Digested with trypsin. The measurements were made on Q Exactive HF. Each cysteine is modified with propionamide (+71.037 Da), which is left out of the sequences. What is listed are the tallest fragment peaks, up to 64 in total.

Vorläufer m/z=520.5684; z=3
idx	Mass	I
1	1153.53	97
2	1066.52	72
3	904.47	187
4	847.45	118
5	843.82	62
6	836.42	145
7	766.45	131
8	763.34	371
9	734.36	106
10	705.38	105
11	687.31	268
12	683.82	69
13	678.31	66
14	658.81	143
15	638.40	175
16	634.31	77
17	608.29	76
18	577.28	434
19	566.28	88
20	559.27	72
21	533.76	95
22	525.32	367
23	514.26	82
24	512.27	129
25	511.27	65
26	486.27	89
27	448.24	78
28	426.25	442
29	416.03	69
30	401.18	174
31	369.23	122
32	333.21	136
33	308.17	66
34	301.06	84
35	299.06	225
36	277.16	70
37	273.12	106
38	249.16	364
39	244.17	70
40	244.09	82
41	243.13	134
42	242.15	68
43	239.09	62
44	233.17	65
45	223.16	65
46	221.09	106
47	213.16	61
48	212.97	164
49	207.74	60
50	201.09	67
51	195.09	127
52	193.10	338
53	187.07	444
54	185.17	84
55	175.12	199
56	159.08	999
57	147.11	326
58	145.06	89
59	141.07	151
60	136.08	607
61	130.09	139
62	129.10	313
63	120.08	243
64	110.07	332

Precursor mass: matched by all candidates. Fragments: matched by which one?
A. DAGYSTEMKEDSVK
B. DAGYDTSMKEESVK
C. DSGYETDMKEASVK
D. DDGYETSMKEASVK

A
Ion matches (b and y): 13 for A, 8 for B, 2 for C and 2 for D.

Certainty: firm
Fragment assignments: y1-H2O 129.10 | y1-NH3 130.09 | immonium Y 136.08 | y1 147.11 | a2 159.08 | b2 187.07 | b3 244.09 | y3 333.21 | y4 448.24 | y9^2 533.76 | y5-H2O 559.27 | y5 577.28 | y11^2 658.81 | y12-H2O^2 678.31 | y12^2 687.31 | y6 705.38 | y7 836.42 | y9 1066.52 | y10 1153.53
Apparently also in the isolation window: SGQQIVGPPR (2+, m/z 519.79): b2 145.06 | y1 175.12 | b3 273.12 | y3 369.23 | b4 401.18 | y4 426.25 | b5 514.26 | y5 525.32 | y6 638.40 | y7 766.45